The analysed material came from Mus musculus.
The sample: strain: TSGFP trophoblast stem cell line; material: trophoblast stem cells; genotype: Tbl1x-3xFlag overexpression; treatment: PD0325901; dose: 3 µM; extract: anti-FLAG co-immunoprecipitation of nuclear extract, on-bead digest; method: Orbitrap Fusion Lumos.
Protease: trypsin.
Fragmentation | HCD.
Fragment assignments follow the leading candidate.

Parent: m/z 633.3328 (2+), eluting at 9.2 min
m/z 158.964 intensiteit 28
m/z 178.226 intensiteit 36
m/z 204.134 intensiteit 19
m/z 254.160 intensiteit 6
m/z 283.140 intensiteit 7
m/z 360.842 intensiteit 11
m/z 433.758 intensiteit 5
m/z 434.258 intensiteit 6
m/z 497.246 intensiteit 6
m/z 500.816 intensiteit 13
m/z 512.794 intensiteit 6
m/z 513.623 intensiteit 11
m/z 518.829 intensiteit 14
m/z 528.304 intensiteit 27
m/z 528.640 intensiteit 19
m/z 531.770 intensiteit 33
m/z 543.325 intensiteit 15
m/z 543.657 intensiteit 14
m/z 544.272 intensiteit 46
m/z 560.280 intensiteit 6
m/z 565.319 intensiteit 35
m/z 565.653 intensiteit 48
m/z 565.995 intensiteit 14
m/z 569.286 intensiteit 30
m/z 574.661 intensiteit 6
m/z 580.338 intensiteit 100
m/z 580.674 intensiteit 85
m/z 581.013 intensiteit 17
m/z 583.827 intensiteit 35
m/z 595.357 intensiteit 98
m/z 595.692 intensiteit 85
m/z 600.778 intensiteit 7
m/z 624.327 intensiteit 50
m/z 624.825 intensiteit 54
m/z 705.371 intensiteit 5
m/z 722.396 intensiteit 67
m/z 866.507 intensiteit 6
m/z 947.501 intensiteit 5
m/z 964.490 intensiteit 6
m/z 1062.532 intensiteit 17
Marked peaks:
y2 +GK 204.13
y5 +PQD 544.27
b2 +RP 254.16
b4 +EN 497.25
b6 +PK 722.40
b8 +PQ 947.50
b9 +D 1062.53
b9++ 531.77
b10++ +G 560.28
b6-NH3 705.37
precursor-H2O++ 624.33
precursor-NH3++ 624.83
Peptide candidates:
1. RPENPKPQDGK, probability 99%
Chemical formula: C53H88N18O18 | Explained intensity: 29% | Protein: Y-box-binding protein 1 (Ybx1, P62960) | Residues: 289-299 | Precursor neutral mass: 1264.651 Da | Order not fixed by the main ion series: R1-P2, E3-N4, P5-K6, P7-Q8